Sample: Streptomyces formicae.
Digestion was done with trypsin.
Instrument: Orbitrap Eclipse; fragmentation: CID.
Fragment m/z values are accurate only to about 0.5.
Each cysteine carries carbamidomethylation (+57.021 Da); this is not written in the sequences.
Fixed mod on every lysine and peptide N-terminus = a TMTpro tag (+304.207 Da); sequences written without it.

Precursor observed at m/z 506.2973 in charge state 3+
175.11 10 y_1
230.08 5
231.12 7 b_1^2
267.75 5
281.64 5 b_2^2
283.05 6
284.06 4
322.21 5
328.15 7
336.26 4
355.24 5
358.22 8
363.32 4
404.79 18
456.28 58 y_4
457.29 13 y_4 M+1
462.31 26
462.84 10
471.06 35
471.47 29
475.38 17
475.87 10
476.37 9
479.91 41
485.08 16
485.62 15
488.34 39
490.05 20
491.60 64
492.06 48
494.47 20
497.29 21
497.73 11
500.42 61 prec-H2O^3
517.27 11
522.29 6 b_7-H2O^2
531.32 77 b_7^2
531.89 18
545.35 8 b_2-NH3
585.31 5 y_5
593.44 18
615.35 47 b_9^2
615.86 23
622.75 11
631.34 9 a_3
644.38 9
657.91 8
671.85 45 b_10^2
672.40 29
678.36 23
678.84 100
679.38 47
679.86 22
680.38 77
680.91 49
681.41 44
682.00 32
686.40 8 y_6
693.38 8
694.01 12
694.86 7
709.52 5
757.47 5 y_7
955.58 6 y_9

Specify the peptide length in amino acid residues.
11 residues.

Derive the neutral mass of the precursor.
It comes to 1515.870 Da, via (m/z − 1.00728) × 3.

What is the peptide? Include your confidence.
RTPTATEPAIR
Match confidence: 0.99
Close rivals: -

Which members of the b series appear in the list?
b1, b2, b7, b9 and b10.

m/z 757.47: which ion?
The ion y_7 accounts for m/z 757.47: the last 7 residues (ATEPAIR), charge 1+.

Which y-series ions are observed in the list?
y1, y4, y5, y6, y7 and y9.